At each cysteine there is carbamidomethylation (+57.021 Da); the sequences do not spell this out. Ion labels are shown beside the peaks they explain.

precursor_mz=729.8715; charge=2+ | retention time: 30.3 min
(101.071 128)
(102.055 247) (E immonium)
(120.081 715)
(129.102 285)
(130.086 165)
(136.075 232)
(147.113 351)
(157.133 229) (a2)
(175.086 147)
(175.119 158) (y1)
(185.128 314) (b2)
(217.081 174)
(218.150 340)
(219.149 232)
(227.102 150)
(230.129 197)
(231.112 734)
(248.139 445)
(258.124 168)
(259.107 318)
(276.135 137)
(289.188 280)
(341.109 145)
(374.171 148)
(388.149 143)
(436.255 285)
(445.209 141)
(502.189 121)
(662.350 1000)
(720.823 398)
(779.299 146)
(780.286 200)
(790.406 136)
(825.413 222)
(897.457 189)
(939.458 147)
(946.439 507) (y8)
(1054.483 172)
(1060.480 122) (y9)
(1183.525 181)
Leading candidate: AILTNPANESSWR (probable, 90%)
Mods: none; Molecular formula: C63H99N19O21; Precursor mass error: +1.5 ppm; Share of listed intensity explained: 15%; Backbone bonds with an ion: 4 of 12; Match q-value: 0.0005
Likely also present: QFEDNYPEFAAK (2+, m/z 729.83): 147.113 y1; 218.150 y2; 276.135 b2; 289.188 y3; 436.255 y4; 662.350 y6; 825.413 y7; 939.458 y8; 1054.483 y9; 1183.525 y10

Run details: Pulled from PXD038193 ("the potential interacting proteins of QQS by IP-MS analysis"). Sample from Arabidopsis thaliana. Experimental condition: material: anthers; time: flower stage 12-15; genotype: wild type; extract: anti-FLAG immunoprecipitation. The proteins had been digested by trypsin. Fragmentation: HCD; instrument: LTQ.